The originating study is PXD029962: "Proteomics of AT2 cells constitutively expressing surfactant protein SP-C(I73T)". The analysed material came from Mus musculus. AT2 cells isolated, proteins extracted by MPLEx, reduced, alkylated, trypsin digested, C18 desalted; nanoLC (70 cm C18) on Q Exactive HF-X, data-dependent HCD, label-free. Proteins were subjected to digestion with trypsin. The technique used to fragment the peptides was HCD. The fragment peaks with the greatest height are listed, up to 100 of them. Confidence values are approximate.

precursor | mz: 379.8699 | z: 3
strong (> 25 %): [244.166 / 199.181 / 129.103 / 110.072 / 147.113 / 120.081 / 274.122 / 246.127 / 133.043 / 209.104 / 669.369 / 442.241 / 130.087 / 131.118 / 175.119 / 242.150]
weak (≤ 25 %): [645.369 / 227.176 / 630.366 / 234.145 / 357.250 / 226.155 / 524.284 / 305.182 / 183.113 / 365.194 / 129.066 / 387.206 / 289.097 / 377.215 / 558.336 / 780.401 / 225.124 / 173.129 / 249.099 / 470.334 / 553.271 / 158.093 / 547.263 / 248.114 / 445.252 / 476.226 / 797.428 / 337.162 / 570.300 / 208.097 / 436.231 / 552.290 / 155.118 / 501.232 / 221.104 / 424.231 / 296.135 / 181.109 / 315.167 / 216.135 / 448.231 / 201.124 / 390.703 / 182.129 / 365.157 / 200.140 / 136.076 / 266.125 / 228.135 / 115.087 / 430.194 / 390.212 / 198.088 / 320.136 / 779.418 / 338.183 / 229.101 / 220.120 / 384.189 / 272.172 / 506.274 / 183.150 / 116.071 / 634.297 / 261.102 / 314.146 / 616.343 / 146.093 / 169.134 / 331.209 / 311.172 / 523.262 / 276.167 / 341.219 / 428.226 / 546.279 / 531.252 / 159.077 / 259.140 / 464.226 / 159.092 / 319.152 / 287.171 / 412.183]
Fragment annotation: 120.081 immonium F | 175.119 y1 | 524.284 y4 | 377.215 y3 | 158.093 y1-NH3 | 501.232 b5 | 315.167 b3 | 430.194 b4 | 506.274 y4-H2O | 276.167 y2 | 259.140 y2-NH3 | 287.171 a3 | 412.183 b4-H2O
Plausible peptides:
#1 KGEDALFTTR, 90%
Modifications: none
Chemical formula: C49H80N14O17
Mass error: +4.6 ppm
Matched intensity: 11%
Bond coverage: 7 of 9
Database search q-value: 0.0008
From protein: Translocation protein SEC62 (Sec62, Q8BU14)
Protein positions: 66-75
Organism: Mus musculus
Observed mass: 1136.588 Da
Likely co-fragmented peptide: GAC(+57.02)LLPK (2+), giving 129.066 b2 | 147.113 y1 | 244.166 y2 | 289.097 b3 | 357.250 y3 | 470.334 y4 | 630.366 y5